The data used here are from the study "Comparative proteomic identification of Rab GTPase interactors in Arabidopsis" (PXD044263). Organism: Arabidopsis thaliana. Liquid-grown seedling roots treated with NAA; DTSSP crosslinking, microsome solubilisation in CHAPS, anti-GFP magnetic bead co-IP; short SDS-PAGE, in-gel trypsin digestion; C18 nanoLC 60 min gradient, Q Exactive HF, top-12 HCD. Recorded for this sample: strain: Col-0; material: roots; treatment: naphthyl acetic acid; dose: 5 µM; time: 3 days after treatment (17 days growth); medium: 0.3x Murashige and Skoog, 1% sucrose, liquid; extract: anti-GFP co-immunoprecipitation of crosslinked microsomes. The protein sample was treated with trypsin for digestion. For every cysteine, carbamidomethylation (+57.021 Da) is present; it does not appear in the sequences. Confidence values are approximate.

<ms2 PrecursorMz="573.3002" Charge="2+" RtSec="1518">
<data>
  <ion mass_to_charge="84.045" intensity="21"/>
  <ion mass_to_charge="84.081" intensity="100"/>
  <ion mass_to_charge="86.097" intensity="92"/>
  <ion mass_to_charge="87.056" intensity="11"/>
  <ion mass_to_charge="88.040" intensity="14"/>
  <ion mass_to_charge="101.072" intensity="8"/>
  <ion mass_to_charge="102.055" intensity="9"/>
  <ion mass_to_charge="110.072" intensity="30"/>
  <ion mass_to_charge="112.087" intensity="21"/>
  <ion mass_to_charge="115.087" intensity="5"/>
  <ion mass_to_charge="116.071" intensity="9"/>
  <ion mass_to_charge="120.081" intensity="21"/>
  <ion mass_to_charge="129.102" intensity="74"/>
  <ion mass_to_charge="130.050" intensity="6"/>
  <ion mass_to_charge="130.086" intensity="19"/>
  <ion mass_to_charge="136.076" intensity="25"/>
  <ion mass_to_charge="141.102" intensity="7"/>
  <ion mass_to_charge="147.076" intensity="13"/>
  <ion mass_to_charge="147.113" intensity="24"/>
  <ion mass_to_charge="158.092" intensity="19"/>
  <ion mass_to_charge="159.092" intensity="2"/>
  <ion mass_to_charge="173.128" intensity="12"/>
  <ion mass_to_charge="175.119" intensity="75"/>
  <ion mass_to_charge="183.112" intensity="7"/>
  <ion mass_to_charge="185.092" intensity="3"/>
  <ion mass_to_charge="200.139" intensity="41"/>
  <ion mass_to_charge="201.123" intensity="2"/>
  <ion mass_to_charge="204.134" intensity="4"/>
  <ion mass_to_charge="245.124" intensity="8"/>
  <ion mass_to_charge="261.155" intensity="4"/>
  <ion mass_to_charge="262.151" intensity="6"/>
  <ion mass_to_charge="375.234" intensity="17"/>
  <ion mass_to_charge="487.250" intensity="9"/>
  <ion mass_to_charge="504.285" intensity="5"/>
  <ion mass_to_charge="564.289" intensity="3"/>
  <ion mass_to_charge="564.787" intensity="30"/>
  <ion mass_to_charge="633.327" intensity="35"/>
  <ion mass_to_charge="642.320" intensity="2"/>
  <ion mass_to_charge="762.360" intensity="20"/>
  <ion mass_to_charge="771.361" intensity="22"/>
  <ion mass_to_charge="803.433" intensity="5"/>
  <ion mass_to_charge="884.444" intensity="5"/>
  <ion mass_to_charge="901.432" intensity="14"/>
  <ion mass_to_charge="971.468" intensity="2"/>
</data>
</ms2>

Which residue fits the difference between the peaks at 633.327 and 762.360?
Measured gap 129.033 versus residue mass 129.043: a match to glutamate (E).

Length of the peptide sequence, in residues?
9 residues in total.

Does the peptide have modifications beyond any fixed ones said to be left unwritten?
None to report.

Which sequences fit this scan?
NIREEELSR 0.99

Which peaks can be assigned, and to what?
y1 (175.119), y2 (262.151), y3 (375.234), y5 (633.327), y6 (762.360), b5 (642.320), b6 (771.361), b7 (884.444), b8 (971.468), y1-NH3 (158.092), y2-NH3 (245.124), y4-NH3 (487.250), y7-NH3 (901.432), a1 (87.056), a2 (200.139), parent-H2O^2 (564.289), parent-NH3^2 (564.787), int LS-CO (173.128), int LS-H2O (183.112), int LS (201.123), immonium E-H2O (84.045), immonium L/I (86.097), immonium E (102.055), immonium R-NH3 (112.087)

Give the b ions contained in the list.
b5, b6, b7 and b8.

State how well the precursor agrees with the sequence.
Calculation gives m/z 573.2991, hence an error of +1.9 ppm.